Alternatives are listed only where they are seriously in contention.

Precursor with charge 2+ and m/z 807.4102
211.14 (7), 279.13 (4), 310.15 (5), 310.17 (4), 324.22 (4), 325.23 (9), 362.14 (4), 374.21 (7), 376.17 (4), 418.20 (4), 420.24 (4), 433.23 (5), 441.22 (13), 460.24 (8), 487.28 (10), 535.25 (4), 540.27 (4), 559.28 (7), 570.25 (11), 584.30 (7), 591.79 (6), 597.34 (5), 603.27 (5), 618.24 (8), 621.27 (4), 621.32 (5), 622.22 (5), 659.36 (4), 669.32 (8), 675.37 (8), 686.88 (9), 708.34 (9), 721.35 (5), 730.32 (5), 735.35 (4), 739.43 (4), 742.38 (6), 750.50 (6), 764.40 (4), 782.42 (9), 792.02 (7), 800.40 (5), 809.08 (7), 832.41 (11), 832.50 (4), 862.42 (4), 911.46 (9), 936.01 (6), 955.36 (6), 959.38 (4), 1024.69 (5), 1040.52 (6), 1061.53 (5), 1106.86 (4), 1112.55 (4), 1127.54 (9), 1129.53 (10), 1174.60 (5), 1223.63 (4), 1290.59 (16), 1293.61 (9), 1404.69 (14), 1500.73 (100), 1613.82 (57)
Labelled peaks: 1500.73: y12, 1613.82: precursor, 1290.59: y10, 441.22: y3, 832.41: b7, 487.28: b4, 1127.54: y9, 911.46: y7, 782.42: y6, 669.32: y5, 1040.52: y8, 310.17: y2, 764.40: y6-H2O, 324.22: b3
Candidates, best first:
1. LPIYSEEIVEMYK | high, 99%
Modifications: none
Precursor mass error: +0.0 ppm
Cleavages seen: 9 of 12
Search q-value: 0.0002
Organism: Homo sapiens
Neutral mass: 1612.806 Da
Peptide ends: one end was not made by the enzyme
Order not shown by the fragments: P2-I3, V9-E10, Y12-K13

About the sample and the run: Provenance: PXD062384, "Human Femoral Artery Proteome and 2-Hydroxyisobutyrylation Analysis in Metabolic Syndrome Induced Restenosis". The material is from Homo sapiens. The proteins underwent trypsin digestion. The data come from timsTOF Pro. The peak lists were processed by MaxQuant, which moves fragments of known charge to their 1+ m/z.